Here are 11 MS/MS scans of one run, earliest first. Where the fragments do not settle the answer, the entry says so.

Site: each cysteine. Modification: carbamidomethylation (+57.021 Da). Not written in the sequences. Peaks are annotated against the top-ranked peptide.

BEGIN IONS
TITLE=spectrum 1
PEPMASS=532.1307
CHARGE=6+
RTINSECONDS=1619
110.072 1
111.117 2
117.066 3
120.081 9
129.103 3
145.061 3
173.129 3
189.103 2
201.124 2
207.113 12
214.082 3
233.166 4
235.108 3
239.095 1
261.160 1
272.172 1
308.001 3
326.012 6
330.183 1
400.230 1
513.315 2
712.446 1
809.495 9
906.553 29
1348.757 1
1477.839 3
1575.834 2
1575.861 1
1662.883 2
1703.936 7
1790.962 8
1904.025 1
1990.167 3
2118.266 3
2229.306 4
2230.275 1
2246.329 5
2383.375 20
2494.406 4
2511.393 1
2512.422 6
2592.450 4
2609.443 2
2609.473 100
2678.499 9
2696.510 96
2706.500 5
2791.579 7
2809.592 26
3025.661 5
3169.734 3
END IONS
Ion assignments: no assignments
Best hit: no peptide assigned

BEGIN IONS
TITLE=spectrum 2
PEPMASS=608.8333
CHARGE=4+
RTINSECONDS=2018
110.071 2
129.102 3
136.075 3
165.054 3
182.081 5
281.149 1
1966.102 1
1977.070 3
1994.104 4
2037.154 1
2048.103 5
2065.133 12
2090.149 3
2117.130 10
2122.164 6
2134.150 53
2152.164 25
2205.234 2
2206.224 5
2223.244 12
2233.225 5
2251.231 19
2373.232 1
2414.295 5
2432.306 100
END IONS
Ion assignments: immonium Y (136.075), y1 (182.081), y2 (281.149), a19 (1966.102), b19-NH3 (1977.070), b19 (1994.104), b20-NH3 (2048.103), b20 (2065.133), b21-H2O (2134.150), b21 (2152.164), a22 (2223.244), b22-H2O (2233.225), b22 (2251.231), prec (2432.306)
Best hit: RSLGSVRTPSQRVRPASSAASVY
Assignment confidence: tentative

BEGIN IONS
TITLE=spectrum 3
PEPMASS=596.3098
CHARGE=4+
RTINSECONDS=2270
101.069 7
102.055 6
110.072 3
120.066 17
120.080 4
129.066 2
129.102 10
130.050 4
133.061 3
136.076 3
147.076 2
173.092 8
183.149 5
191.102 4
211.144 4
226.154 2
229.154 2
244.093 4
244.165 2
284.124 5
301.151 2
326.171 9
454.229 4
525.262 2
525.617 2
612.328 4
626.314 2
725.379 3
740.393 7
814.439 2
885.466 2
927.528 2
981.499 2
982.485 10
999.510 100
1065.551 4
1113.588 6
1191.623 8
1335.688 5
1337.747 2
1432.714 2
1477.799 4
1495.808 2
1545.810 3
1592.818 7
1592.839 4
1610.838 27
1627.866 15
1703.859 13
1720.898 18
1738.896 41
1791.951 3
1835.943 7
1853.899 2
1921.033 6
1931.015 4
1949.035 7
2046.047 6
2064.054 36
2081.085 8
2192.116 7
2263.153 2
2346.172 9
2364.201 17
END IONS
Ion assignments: y1-H2O (102.055), immonium H (110.072), y1 (120.066), immonium Y (136.076), y2-H2O (173.092), internal-PL-CO (183.149), y2 (191.102), internal-PL (211.144), internal-PK (226.154), internal-DQ (244.093), y3-H2O (301.151), internal-PLD (326.171), internal-DQPL (454.229), internal-PLDQA (525.262), y6-H2O (626.314), b8-H2O (981.499), b8-NH3 (982.485), b8 (999.510), b11 (1337.747), b13-H2O (1477.799), b13 (1495.808), b14-H2O (1592.839), b14 (1610.838), b15-H2O (1720.898), b15 (1738.896), b16 (1835.943), a17 (1921.033), b17-H2O (1931.015), b17 (1949.035), b18-H2O (2046.047), b18 (2064.054), b19 (2192.116), b20 (2263.153)
Best hit: GTRRHLYDPKLGTDQPLDQAT
Assignment confidence: confident
Modified residues: none
Precursor error: +0.6 ppm
Share of listed intensity explained: 69%

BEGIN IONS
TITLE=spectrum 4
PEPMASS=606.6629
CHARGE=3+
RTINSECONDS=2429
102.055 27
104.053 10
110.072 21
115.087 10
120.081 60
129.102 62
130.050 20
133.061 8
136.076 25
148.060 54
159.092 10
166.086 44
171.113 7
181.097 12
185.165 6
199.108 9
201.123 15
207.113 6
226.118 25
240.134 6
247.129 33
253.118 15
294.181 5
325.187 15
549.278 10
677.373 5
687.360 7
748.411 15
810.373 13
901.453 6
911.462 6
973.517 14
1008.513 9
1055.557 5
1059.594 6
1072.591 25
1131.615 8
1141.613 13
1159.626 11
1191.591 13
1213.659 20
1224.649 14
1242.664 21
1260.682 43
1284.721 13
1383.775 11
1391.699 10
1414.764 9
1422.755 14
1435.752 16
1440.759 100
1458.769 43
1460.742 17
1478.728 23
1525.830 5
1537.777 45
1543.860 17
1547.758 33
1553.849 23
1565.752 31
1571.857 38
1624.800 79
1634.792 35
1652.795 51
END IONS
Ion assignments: immonium E (102.055), y1-H2O (130.050), immonium Y (136.076), y1 (148.060), y2 (247.129), internal-PQV (325.187), b4 (549.278), b5 (677.373), b6 (748.411), b8 (973.517), b9-NH3 (1055.557), b9 (1072.591), y11 (1141.613), b10 (1159.626), b11-H2O (1242.664), b13-H2O (1440.759), b13 (1458.769), a14 (1543.860), b14-H2O (1553.849), b14 (1571.857)
Best hit: RYTQKAPQVSTPTLVE
Assignment confidence: confident
Modified residues: none
Precursor error: -0.8 ppm
Share of listed intensity explained: 37%

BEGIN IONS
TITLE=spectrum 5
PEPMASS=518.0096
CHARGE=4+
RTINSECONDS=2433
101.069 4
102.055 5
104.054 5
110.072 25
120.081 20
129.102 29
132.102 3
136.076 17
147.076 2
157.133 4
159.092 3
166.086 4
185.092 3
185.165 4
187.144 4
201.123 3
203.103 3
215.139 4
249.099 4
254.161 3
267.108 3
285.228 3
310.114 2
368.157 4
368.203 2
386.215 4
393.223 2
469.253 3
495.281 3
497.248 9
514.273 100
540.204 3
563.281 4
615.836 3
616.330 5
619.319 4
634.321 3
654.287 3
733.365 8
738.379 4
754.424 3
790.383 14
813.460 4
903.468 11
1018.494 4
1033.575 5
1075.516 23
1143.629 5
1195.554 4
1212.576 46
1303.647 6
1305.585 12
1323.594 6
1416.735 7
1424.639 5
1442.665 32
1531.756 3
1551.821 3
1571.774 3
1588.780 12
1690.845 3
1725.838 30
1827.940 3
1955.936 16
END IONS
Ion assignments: immonium E (102.055), immonium H (110.072), immonium F (120.081), y1 (147.076), a2 (187.144), b2 (215.139), internal-EH-H2O (249.099), internal-PR (254.161), internal-EH (267.108), internal-HGD (310.114), internal-TEH (368.157), internal-PRN (368.203), y4-NH3 (497.248), y4 (514.273), y11 (1303.647), y12 (1416.735), y13 (1531.756), y14 (1588.780), y15 (1725.838), y17 (1955.936)
Best hit: ITEHGDLGNSRFLDPRNQ
Assignment confidence: confident
Modified residues: none
Precursor error: +0.3 ppm
Share of listed intensity explained: 45%

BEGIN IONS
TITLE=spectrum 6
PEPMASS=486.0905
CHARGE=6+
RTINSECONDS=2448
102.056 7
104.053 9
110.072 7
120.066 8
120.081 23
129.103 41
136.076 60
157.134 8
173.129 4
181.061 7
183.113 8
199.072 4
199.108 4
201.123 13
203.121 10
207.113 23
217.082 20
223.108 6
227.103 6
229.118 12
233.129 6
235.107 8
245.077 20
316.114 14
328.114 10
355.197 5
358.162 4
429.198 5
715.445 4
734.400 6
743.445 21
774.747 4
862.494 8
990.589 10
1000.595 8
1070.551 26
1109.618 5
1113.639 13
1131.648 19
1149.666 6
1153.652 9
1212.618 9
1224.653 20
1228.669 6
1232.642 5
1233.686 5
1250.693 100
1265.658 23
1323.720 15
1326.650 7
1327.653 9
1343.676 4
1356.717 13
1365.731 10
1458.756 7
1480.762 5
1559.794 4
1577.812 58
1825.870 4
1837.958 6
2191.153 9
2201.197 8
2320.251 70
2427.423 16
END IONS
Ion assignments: y1-H2O (102.056), immonium M (104.053), y1 (120.066), immonium F (120.081), immonium Y (136.076), internal-PE-CO (199.108), a2 (201.123), internal-AY-CO (207.113), internal-DE-CO (217.082), internal-PE (227.103), b2 (229.118), internal-AY (235.107), internal-DE (245.077), internal-DEA (316.114), internal-PDD (328.114), internal-PEK (355.197), b3 (358.162), b4 (429.198), y6 (734.400), internal-PEKKLF (743.445), y7 (862.494), y8 (990.589), y9 (1153.652), y10-NH3 (1233.686), y11 (1365.731), y12 (1480.762), y13-H2O (1559.794), y13 (1577.812), y15 (1837.958), y19 (2320.251)
Best hit: LDEAYPEKKLFPDDPYKKARQKMT
Assignment confidence: confident
Modified residues: none
Precursor error: +1.5 ppm
Share of listed intensity explained: 51%

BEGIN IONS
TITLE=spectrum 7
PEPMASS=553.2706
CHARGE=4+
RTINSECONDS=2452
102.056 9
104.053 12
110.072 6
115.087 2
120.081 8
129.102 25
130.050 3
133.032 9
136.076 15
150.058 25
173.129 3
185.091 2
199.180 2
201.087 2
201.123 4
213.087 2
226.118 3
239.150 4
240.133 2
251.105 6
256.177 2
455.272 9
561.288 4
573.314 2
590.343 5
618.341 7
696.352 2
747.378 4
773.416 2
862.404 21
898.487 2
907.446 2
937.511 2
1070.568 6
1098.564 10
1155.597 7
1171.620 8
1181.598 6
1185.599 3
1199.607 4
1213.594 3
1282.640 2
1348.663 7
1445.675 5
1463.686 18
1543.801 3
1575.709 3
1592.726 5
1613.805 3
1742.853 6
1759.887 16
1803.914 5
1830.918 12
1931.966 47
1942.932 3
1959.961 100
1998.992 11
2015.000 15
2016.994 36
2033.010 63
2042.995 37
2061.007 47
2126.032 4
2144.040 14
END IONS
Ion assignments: immonium E (102.056), immonium M (104.053), b2-NH3(2+) (120.081), immonium Y (136.076), y1 (150.058), internal-AE (201.087), b2-NH3 (239.150), y2 (251.105), b2 (256.177), b4 (455.272), a5 (590.343), b5 (618.341), b6 (747.378), b7 (862.404), b16-NH3(2+) (907.446), y12 (1348.663), y13-H2O (1445.675), y13 (1463.686), y14-NH3 (1575.709), y14 (1592.726), b14-NH3 (1613.805), b15-NH3 (1742.853), b15 (1759.887), b16 (1830.918), a17 (1931.966), b17-NH3 (1942.932), b17 (1959.961), a18 (2033.010), b18-H2O (2042.995), b18 (2061.007)
Best hit: VRAQYEDIANRSRAEAETM
Assignment confidence: confident
Modified residues: none
Precursor error: -0.6 ppm
Share of listed intensity explained: 70%

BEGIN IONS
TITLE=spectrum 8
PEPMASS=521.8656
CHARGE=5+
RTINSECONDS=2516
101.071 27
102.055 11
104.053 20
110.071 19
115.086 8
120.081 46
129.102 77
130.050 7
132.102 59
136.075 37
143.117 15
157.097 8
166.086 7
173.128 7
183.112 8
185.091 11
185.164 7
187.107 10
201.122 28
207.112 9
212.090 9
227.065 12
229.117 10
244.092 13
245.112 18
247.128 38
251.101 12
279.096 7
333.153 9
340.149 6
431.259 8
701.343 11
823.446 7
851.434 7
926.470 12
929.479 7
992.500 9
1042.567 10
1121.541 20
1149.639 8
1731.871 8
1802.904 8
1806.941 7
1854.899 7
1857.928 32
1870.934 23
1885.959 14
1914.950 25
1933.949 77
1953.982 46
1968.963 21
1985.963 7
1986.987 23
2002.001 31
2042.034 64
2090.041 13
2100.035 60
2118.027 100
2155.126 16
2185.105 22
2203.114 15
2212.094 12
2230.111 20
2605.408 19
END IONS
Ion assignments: immonium Q (101.071), immonium M (104.053), immonium H (110.071), immonium F (120.081), y1 (132.102), a2 (207.112), y2-H2O (229.117), y2 (247.128), internal-SKKS (431.259), a7 (823.446), b7 (851.434), b14 (1731.871), b15 (1802.904), b16 (1933.949), a18 (2090.041), b18-H2O (2100.035), b18 (2118.027)
Best hit: FSKKSCIVHRMNKDAMPSLQDL
Assignment confidence: fairly confident
Modified residues: only the fixed ones
Precursor error: -2.2 ppm
Share of listed intensity explained: 39%

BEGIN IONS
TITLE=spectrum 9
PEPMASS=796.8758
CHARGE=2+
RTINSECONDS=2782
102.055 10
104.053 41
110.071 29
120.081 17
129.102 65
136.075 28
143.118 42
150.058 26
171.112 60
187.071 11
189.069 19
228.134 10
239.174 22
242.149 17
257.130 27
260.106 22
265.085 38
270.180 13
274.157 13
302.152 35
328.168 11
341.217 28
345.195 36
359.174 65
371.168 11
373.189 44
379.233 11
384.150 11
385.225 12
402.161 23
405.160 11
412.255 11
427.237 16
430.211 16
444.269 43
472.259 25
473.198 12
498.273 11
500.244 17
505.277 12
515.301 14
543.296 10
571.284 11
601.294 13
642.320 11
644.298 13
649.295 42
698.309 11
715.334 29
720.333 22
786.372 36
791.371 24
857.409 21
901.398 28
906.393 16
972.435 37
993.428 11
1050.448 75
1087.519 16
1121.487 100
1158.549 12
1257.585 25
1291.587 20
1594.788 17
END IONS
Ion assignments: immonium M (104.053), a2 (143.118), y1 (150.058), b2 (171.112), internal-DA (187.071), internal-MG (189.069), internal-GIA (242.149), internal-AMG (260.106), y2 (265.085), a3 (274.157), b3 (302.152), b4 (359.174), internal-AMGI (373.189), b5 (472.259), a6 (515.301), b6 (543.296), y6 (649.295), y7 (720.333), y8 (791.371), y9 (906.393), y10 (993.428), y11 (1050.448), y12 (1121.487), y14 (1291.587)
Best hit: VAMGIAGSDAAKNAADM
Assignment confidence: confident
Modified residues: none
Precursor error: +2.3 ppm
Share of listed intensity explained: 50%

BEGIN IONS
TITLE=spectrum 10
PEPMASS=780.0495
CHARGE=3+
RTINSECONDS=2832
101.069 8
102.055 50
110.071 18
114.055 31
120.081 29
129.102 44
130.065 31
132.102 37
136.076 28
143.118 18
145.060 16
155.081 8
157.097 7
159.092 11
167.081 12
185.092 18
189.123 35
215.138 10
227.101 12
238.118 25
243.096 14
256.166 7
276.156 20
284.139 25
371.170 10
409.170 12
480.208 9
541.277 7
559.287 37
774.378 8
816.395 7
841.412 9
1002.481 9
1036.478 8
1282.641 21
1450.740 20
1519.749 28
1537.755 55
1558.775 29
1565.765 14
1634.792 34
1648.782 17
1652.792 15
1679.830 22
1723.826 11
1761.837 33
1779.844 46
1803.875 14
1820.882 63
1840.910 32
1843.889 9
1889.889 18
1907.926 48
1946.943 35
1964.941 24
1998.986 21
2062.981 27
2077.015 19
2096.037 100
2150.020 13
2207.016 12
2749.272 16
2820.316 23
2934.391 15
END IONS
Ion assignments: immonium E (102.055), immonium H (110.071), b1 (114.055), y1 (132.102), immonium W (159.092), y2 (189.123), b2 (243.096), y3 (276.156), internal-SPW (371.170), b4-H2O (409.170), b5-H2O (480.208), y5-H2O (541.277), y5 (559.287), prec-NH3(3+) (774.378), b17-H2O (1761.837), b17 (1779.844), y17 (1840.910), y19 (1998.986), b19 (2062.981), y20 (2096.037), b20 (2150.020), b21 (2207.016)
Best hit: [Acetyl]-AEPSAPESKHKSSLNSSPWSGL
Assignment confidence: fairly confident
Modified residues: acetylation on the N-terminus
Precursor error: +1.3 ppm
Share of listed intensity explained: 40%

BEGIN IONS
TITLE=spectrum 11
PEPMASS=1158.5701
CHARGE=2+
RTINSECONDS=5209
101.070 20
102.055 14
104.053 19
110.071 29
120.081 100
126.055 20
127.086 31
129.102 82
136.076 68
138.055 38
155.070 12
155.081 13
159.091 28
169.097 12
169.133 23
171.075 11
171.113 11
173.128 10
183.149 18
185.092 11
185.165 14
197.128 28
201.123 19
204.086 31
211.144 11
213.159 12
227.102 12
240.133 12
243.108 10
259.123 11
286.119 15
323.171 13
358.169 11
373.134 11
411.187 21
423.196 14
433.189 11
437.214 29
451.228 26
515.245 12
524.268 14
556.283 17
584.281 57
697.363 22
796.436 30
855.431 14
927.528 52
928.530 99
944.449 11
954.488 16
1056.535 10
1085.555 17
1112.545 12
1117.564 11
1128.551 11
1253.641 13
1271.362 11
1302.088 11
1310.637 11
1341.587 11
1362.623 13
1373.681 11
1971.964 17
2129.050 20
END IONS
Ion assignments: no assignments
Best hit: not identified

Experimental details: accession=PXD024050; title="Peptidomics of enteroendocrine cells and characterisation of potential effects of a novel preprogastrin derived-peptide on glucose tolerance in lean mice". Source species: Mus musculus. Peptidomics of mouse enteroendocrine cells (FACS-purified NeuroD1/YFP-positive cells), gastrointestinal tissue and primary intestinal culture supernatants to identify novel gut-derived peptides. Designs include regional comparison along the gut, basal versus forskolin/IBMX/glucose-stimulated secretion, and lean versus high fat diet-fed mice. Selected candidate peptides were then tested in vivo for effects on glucose tolerance. Was there a digestion step? No, the peptides were measured without protease treatment. Spectra from Q Exactive.